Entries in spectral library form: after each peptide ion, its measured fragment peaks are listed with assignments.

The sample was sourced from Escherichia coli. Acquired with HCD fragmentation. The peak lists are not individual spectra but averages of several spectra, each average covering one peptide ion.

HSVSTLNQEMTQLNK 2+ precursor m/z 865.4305
110.0715 [38] imm H
129.1021 [12] y_1-H2O
147.1127 [8] y_1
225.0979 [34] b_2
229.1176 [6]
235.0746 [21]
245.0762 [8]
261.1557 [16] y_2
263.0872 [10]
270.1809 [16]
272.1707 [8]
276.1451 [9]
292.0954 [41]
318.1478 [10]
324.1661 [10] b_3
347.1713 [11]
362.1539 [10]
369.2496 [11]
374.2397 [8] y_3
377.1847 [60]
387.1681 [24]
391.1635 [10]
405.1791 [88]
407.1954 [7]
417.2166 [8]
422.2394 [8]
440.2497 [18]
458.2423 [8]
459.2259 [12]
461.2225 [9]
469.2113 [7]
476.2536 [55]
486.2371 [50]
487.2343 [6]
490.2314 [5] b_9-NH3²⁺
498.2903 [7]
504.2479 [100]
521.3084 [10]
539.3177 [18]
558.2953 [10]
575.3212 [25]
585.3062 [26]
603.3184 [41]
607.3241 [6] b_6-H2O
615.2791 [7]
625.3301 [5] b_6
633.2906 [9]
704.3616 [6]
714.3462 [8]
732.3596 [16]
734.3867 [7] y_6
847.4043 [8]
856.4235 [21] precursor-H2O²⁺
857.4126 [13]
863.4284 [6] y_7
996.4717 [8] b_9
1105.5286 [10] y_9
1127.5153 [6] b_10
1218.6082 [6] y_10
1319.6649 [6] y_11
1356.6210 [6] b_12
1406.6899 [13] y_12
1505.7632 [10] y_13
1592.7952 [10] y_14
ID confidence: 0.99